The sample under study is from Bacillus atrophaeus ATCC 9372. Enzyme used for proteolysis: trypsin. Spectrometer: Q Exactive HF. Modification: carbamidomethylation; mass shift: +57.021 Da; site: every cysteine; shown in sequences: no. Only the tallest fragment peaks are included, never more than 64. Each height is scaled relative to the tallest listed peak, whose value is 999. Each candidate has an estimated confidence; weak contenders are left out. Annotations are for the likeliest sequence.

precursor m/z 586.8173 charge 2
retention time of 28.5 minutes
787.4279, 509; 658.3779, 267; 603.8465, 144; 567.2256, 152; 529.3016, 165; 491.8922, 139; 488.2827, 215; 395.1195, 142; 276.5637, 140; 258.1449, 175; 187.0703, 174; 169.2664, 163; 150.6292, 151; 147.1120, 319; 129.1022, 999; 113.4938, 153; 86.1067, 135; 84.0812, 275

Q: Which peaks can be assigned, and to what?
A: 84.0812 imm K-NH3, 129.1022 y_1-H2O, 147.1120 y_1, 187.0703 b_2, 258.1449 y_2-NH3, 488.2827 y_5, 529.3016 y_11^2+, 787.4279 y_8

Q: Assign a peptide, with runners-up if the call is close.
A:
#1 DAAKEAVAAAQK	0.99

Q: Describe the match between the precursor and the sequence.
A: The deviation from the calculated m/z of 586.8171 is +0.3 ppm.

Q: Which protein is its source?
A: Dihydroxyacetone/glyceraldehyde kinase (BATR1942_05715, A0ABM5LWF2), residues 139 to 150.

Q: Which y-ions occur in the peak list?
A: y1, y5, y8 and y11.

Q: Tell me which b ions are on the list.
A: b2.